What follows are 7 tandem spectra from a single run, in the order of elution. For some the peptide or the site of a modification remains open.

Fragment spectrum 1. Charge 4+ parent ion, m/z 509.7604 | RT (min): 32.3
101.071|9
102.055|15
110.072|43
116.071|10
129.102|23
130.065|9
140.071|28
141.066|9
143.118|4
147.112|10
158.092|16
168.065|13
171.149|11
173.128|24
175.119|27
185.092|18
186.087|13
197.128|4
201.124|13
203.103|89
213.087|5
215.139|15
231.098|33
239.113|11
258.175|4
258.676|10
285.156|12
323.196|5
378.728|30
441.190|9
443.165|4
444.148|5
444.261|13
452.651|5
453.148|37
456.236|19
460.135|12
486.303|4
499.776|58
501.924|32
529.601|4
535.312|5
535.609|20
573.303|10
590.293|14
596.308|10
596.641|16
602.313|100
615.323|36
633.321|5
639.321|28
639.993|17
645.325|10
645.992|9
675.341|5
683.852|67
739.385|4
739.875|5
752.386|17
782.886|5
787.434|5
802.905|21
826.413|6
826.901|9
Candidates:
* TESLTHHC(cam)ALENRPLTR with an M+1 precursor, 99%
Bonds covered: 11 of 16; Measured neutral mass: 2035.012 Da (M+1 peak)
Interpreted peaks:
101.071|9 [?]
102.055|15 [E immonium]
110.072|43 [H immonium]
116.071|10 [?]
129.102|23 [?]
130.065|9 [?]
140.071|28 [?]
141.066|9 [?]
143.118|4 [?]
147.112|10 [?]
158.092|16 [y1-NH3]
168.065|13 [?]
171.149|11 [?]
173.128|24 [internal-SL-CO]
175.119|27 [y1]
185.092|18 [?]
186.087|13 [?]
197.128|4 [internal-LT-H2O]
201.124|13 [internal-SL]
203.103|89 [a2]
213.087|5 [b2-H2O]
215.139|15 [internal-LT]
231.098|33 [b2]
239.113|11 [internal-TH]
258.175|4 [?]
258.676|10 [?]
285.156|12 [?]
323.196|5 [?]
378.728|30 [y6 2+]
441.190|9 [?]
443.165|4 [?]
444.148|5 [?]
444.261|13 [?]
452.651|5 [?]
453.148|37 [?]
456.236|19 [y11 3+]
460.135|12 [?]
486.303|4 [y4]
499.776|58 [?]
501.924|32 [y12 3+]
529.601|4 [?]
535.312|5 [y9 2+]
535.609|20 [y13 3+]
573.303|10 [y14 3+]
590.293|14 [?]
596.308|10 [?]
596.641|16 [?]
602.313|100 [y15 3+]
615.323|36 [y10 2+]
633.321|5 [?]
639.321|28 [?]
639.993|17 [?]
645.325|10 [y16 3+]
645.992|9 [?]
675.341|5 [y11-NH3 2+]
683.852|67 [y11 2+]
739.385|4 [?]
739.875|5 [?]
752.386|17 [y12 2+]
782.886|5 [?]
787.434|5 [?]
802.905|21 [y13 2+]
826.413|6 [?]
826.901|9 [?]

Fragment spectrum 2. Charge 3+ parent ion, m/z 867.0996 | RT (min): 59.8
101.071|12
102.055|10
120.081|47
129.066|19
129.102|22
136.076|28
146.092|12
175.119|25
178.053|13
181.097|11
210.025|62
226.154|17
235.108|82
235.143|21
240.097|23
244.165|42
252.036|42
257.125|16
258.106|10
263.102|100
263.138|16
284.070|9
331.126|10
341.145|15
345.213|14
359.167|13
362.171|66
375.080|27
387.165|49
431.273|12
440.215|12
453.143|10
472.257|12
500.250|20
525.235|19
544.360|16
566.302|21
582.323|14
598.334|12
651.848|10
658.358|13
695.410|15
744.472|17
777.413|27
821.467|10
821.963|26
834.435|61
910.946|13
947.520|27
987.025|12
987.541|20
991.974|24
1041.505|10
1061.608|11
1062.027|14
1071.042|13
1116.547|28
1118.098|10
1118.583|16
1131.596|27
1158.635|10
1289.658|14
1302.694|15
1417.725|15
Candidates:
* QQFLVYC(cam)EIDGSGNGWTVLQKR with an M+1 precursor, 90%
Bonds covered: 10 of 21; Measured neutral mass: 2598.277 Da (M+1 peak)
Interpreted peaks:
101.071|12 [a1]
102.055|10 [E immonium]
120.081|47 [F immonium]
129.066|19 [?]
129.102|22 [?]
136.076|28 [Y immonium]
146.092|12 [?]
175.119|25 [y1]
178.053|13 [?]
181.097|11 [?]
210.025|62 [?]
226.154|17 [?]
235.108|82 [?]
235.143|21 [?]
240.097|23 [b2-NH3]
244.165|42 [?]
252.036|42 [?]
257.125|16 [b2]
258.106|10 [?]
263.102|100 [?]
263.138|16 [?]
284.070|9 [?]
331.126|10 [?]
341.145|15 [?]
345.213|14 [?]
359.167|13 [?]
362.171|66 [?]
375.080|27 [?]
387.165|49 [b3-NH3]
431.273|12 [y3]
440.215|12 [?]
453.143|10 [internal-YC(cam)E]
472.257|12 [?]
500.250|20 [b4-NH3]
525.235|19 [?]
544.360|16 [y4]
566.302|21 [?]
582.323|14 [?]
598.334|12 [b5-H2O]
651.848|10 [y12 2+]
658.358|13 [?]
695.410|15 [?]
744.472|17 [y6]
777.413|27 [?]
821.467|10 [?]
821.963|26 [?]
834.435|61 [?]
910.946|13 [?]
947.520|27 [?]
987.025|12 [?]
987.541|20 [?]
991.974|24 [y17 2+]
1041.505|10 [y18 2+]
1061.608|11 [?]
1062.027|14 [?]
1071.042|13 [?]
1116.547|28 [?]
1118.098|10 [?]
1118.583|16 [?]
1131.596|27 [?]
1158.635|10 [y10]
1289.658|14 [?]
1302.694|15 [y12]
1417.725|15 [y13]

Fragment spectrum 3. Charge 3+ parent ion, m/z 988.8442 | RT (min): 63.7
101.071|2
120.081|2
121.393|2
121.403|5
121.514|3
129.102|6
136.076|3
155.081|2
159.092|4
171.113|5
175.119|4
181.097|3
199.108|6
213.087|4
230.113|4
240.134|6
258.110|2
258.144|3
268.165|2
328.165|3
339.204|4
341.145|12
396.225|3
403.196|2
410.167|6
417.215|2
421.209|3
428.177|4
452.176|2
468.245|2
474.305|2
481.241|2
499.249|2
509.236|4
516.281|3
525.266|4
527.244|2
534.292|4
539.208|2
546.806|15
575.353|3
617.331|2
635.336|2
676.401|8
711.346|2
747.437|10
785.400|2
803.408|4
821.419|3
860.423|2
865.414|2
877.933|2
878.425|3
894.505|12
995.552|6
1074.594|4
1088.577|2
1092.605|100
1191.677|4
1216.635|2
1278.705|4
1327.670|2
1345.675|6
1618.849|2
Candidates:
* EKYLTWGPLQEPDQSVPTFATTSVLR with an M+1 precursor, 99%
Bonds covered: 18 of 25; Measured neutral mass: 2963.511 Da (M+1 peak)
Interpreted peaks:
101.071|2 [Q immonium]
120.081|2 [F immonium]
121.393|2 [?]
121.403|5 [?]
121.514|3 [?]
129.102|6 [?]
136.076|3 [Y immonium]
155.081|2 [internal-GP]
159.092|4 [W immonium]
171.113|5 [internal-PT-CO]
175.119|4 [y1]
181.097|3 [internal-PT-H2O]
199.108|6 [internal-PT]
213.087|4 [internal-PD]
230.113|4 [internal-QE-CO]
240.134|6 [b2-H2O]
258.110|2 [internal-QE]
258.144|3 [b2]
268.165|2 [internal-GPL]
328.165|3 [?]
339.204|4 [internal-PLQ]
341.145|12 [internal-PDQ]
396.225|3 [internal-GPLQ]
403.196|2 [b3-H2O]
410.167|6 [?]
417.215|2 [internal-PTFA]
421.209|3 [b3]
428.177|4 [internal-PDQS]
452.176|2 [?]
468.245|2 [internal-PLQE]
474.305|2 [y4]
481.241|2 [?]
499.249|2 [?]
509.236|4 [?]
516.281|3 [b4-H2O]
525.266|4 [?]
527.244|2 [internal-PDQSV]
534.292|4 [b4]
539.208|2 [?]
546.806|15 [y10 2+]
575.353|3 [y5]
617.331|2 [b5-H2O]
635.336|2 [b5]
676.401|8 [y6]
711.346|2 [?]
747.437|10 [y7]
785.400|2 [?]
803.408|4 [b6-H2O]
821.419|3 [b6]
860.423|2 [b7-H2O]
865.414|2 [?]
877.933|2 [?]
878.425|3 [?]
894.505|12 [y8]
995.552|6 [y9]
1074.594|4 [y10-H2O]
1088.577|2 [b9]
1092.605|100 [y10]
1191.677|4 [y11]
1216.635|2 [b10]
1278.705|4 [y12]
1327.670|2 [b11-H2O]
1345.675|6 [b11]
1618.849|2 [y15]

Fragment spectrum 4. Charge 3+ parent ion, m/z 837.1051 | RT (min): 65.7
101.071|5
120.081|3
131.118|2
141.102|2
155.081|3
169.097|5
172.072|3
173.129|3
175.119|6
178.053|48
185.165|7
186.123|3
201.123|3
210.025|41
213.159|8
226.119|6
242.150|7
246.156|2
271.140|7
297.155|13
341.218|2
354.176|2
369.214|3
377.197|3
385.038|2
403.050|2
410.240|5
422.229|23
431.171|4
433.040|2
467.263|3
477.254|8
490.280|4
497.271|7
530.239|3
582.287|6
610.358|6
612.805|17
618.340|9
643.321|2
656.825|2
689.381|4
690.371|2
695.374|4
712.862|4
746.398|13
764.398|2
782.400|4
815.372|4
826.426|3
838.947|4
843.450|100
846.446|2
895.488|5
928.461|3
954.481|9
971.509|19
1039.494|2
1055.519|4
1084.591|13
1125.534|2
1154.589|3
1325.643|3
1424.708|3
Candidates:
* LSPAQLGDIC(cam)VGNVLQPGAGAIMAR with an M+1 precursor, 98%
Bonds covered: 19 of 24; Measured neutral mass: 2508.293 Da (M+1 peak)
Interpreted peaks:
101.071|5 [Q immonium]
120.081|3 [?]
131.118|2 [?]
141.102|2 [internal-PA-CO]
155.081|3 [internal-PG]
169.097|5 [internal-PA]
172.072|3 [internal-GN]
173.129|3 [a2]
175.119|6 [y1]
178.053|48 [?]
185.165|7 [internal-VL-CO]
186.123|3 [?]
201.123|3 [b2]
210.025|41 [?]
213.159|8 [internal-VL]
226.119|6 [internal-QP]
242.150|7 [internal-QL]
246.156|2 [y2]
271.140|7 [internal-VGN]
297.155|13 [internal-PAQ]
341.218|2 [a4]
354.176|2 [internal-QPGA]
369.214|3 [b4]
377.197|3 [y3]
385.038|2 [?]
403.050|2 [?]
410.240|5 [internal-PAQL]
422.229|23 [y9 2+]
431.171|4 [internal-C(cam)VGN]
433.040|2 [?]
467.263|3 [internal-PAQLG]
477.254|8 [?]
490.280|4 [y4]
497.271|7 [b5]
530.239|3 [?]
582.287|6 [internal-PAQLGD]
610.358|6 [b6]
612.805|17 [?]
618.340|9 [y6]
643.321|2 [?]
656.825|2 [?]
689.381|4 [y7]
690.371|2 [?]
695.374|4 [?]
712.862|4 [?]
746.398|13 [y8]
764.398|2 [b8-H2O]
782.400|4 [b8]
815.372|4 [?]
826.426|3 [y9-NH3]
838.947|4 [?]
843.450|100 [y9]
846.446|2 [?]
895.488|5 [b9]
928.461|3 [?]
954.481|9 [y10-NH3]
971.509|19 [y10]
1039.494|2 [?]
1055.519|4 [b10]
1084.591|13 [y11]
1125.534|2 [?]
1154.589|3 [b11]
1325.643|3 [b13]
1424.708|3 [b14]

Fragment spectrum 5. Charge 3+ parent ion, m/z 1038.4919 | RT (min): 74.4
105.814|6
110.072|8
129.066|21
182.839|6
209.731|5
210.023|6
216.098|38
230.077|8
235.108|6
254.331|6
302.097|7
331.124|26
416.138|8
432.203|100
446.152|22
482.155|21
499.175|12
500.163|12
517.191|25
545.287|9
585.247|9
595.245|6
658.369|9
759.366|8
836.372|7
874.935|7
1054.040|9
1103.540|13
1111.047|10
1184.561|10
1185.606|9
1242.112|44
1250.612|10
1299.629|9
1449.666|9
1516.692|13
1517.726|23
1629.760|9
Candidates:
* TNDDAIDFDYTVLLHEFSTQEIIPC(cam)R with an M+1 precursor, 90%
Bonds covered: 12 of 25; Measured neutral mass: 3112.454 Da (M+1 peak)
Interpreted peaks:
105.814|6 [?]
110.072|8 [H immonium]
129.066|21 [?]
182.839|6 [?]
209.731|5 [?]
210.023|6 [?]
216.098|38 [b2]
230.077|8 [internal-ND]
235.108|6 [internal-FS]
254.331|6 [?]
302.097|7 [internal-DDA]
331.124|26 [b3]
416.138|8 [internal-NDDA]
432.203|100 [y3]
446.152|22 [b4]
482.155|21 [?]
499.175|12 [b5-H2O]
500.163|12 [b5-NH3]
517.191|25 [b5]
545.287|9 [y4]
585.247|9 [?]
595.245|6 [?]
658.369|9 [y5]
759.366|8 [?]
836.372|7 [?]
874.935|7 [?]
1054.040|9 [?]
1103.540|13 [y9]
1111.047|10 [y18 2+]
1184.561|10 [?]
1185.606|9 [?]
1242.112|44 [y20 2+]
1250.612|10 [y10]
1299.629|9 [?]
1449.666|9 [?]
1516.692|13 [y12]
1517.726|23 [?]
1629.760|9 [?]

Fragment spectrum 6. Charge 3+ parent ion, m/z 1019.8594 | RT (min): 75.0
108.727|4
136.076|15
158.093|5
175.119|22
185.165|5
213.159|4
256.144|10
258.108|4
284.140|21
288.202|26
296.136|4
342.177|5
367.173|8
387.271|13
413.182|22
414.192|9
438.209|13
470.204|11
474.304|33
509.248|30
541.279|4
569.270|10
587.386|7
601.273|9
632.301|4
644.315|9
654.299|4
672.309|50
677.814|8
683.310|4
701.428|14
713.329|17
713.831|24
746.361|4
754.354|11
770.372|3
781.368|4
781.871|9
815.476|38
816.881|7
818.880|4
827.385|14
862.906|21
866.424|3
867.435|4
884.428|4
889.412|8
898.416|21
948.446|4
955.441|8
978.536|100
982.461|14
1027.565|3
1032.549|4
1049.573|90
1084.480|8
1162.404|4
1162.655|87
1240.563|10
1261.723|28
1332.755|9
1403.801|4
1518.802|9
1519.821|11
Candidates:
* ASHAAAYPWEGVNALDAAVLAYNNLSVLR with an M+1 precursor, 99%
Bonds covered: 23 of 28; Measured neutral mass: 3056.556 Da (M+1 peak)
Interpreted peaks:
108.727|4 [?]
136.076|15 [Y immonium]
158.093|5 [y1-NH3]
175.119|22 [y1]
185.165|5 [internal-VL-CO]
213.159|4 [internal-VL]
256.144|10 [internal-PW-CO]
258.108|4 [internal-DAA]
284.140|21 [internal-PW]
288.202|26 [y2]
296.136|4 [b3]
342.177|5 [internal-NNL]
367.173|8 [b4]
387.271|13 [y3]
413.182|22 [internal-PWE]
414.192|9 [?]
438.209|13 [b5]
470.204|11 [internal-PWEG]
474.304|33 [y4]
509.248|30 [b6]
541.279|4 [?]
569.270|10 [internal-PWEGV]
587.386|7 [y5]
601.273|9 [?]
632.301|4 [?]
644.315|9 [a7]
654.299|4 [b7-H2O]
672.309|50 [b7]
677.814|8 [b13 2+]
683.310|4 [internal-PWEGVN]
701.428|14 [y6]
713.329|17 [b14 2+]
713.831|24 [b14 2+ isotope]
746.361|4 [?]
754.354|11 [?]
770.372|3 [?]
781.368|4 [?]
781.871|9 [?]
815.476|38 [y7]
816.881|7 [?]
818.880|4 [b16-NH3 2+]
827.385|14 [b16 2+]
862.906|21 [b17 2+]
866.424|3 [?]
867.435|4 [?]
884.428|4 [?]
889.412|8 [b18-H2O 2+]
898.416|21 [b18 2+]
948.446|4 [?]
955.441|8 [b9]
978.536|100 [y8]
982.461|14 [?]
1027.565|3 [?]
1032.549|4 [y9-NH3]
1049.573|90 [y9]
1084.480|8 [b10]
1162.404|4 [?]
1162.655|87 [y10]
1240.563|10 [b12]
1261.723|28 [y11]
1332.755|9 [y12]
1403.801|4 [y13]
1518.802|9 [?]
1519.821|11 [?]

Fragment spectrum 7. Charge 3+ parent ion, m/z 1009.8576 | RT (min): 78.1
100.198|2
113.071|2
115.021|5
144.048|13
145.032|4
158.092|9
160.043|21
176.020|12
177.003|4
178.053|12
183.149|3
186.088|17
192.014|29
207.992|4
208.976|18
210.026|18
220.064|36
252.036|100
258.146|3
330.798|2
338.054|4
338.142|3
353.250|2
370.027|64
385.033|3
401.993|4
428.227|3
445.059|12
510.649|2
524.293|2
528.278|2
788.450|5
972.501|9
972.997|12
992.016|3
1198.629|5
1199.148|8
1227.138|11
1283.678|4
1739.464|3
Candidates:
* NASTSLGPILEPEEVVDKLMDGILTEQK with an M+1 precursor, 60%
Measured neutral mass: 3026.551 Da (M+1 peak)
Interpreted peaks:
100.198|2 [?]
113.071|2 [?]
115.021|5 [?]
144.048|13 [?]
145.032|4 [?]
158.092|9 [a2]
160.043|21 [?]
176.020|12 [?]
177.003|4 [?]
178.053|12 [?]
183.149|3 [?]
186.088|17 [b2]
192.014|29 [?]
207.992|4 [?]
208.976|18 [?]
210.026|18 [?]
220.064|36 [?]
252.036|100 [?]
258.146|3 [y2-NH3]
330.798|2 [?]
338.054|4 [?]
338.142|3 [?]
353.250|2 [?]
370.027|64 [?]
385.033|3 [?]
401.993|4 [?]
428.227|3 [?]
445.059|12 [?]
510.649|2 [?]
524.293|2 [?]
528.278|2 [?]
788.450|5 [y7]
972.501|9 [y17 2+]
972.997|12 [y17 2+ isotope]
992.016|3 [?]
1198.629|5 [y21 2+]
1199.148|8 [?]
1227.138|11 [y22 2+]
1283.678|4 [y23 2+]
1739.464|3 [?]

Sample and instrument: The specimen is from Felis catus. Conditions of this sample: strain: domestic short hair; material: kidney; health: AA amyloidosis with renal failure; setting: animal shelter. Digestion: trypsin. The spectra come from Q Exactive, and fragmentation was by HCD.